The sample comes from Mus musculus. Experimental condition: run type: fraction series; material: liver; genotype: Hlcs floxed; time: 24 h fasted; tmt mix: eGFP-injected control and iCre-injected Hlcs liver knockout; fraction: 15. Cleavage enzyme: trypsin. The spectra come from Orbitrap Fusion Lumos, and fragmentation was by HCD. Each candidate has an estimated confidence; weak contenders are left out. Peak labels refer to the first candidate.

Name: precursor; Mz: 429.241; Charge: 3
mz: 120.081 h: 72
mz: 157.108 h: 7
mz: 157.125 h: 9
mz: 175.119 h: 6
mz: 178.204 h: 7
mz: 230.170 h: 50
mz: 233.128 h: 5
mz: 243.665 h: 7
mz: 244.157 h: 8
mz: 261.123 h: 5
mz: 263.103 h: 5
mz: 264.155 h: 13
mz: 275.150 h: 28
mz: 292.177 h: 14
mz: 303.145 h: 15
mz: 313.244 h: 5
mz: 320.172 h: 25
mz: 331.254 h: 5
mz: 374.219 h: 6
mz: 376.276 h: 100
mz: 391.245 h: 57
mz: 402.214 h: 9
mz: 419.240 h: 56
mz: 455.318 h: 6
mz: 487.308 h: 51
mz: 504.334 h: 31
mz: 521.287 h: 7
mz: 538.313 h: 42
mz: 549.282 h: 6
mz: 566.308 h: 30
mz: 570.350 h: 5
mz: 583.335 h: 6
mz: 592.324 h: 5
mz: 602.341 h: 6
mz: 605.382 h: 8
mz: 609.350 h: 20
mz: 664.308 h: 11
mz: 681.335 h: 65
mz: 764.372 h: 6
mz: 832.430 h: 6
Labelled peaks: 376.276 y1+, 504.334 y2+, 605.382 y3+, 320.172 b2+, 419.240 b3+, 566.308 b4+, 681.335 b5+, 487.308 y2-NH3+, 244.157 y2-NH3++, 303.145 b2-NH3+, 402.214 b3-NH3+, 549.282 b4-NH3+, 664.308 b5-NH3+, 764.372 b6-H2O+, 292.177 a2+, 391.245 a3+, 538.313 a4+, 263.103 int(FD), 120.081 imm F, 230.170 intact tag
Best hit: RYVFDTQK[+229.1629], probability 0.99
Bond coverage: 6 of 7 | Protein match: Selenocysteine-specific elongation factor (Eefsec, Q9JHW4) | Organism: Mus musculus | Residues whose order the peaks leave open: R1-Y2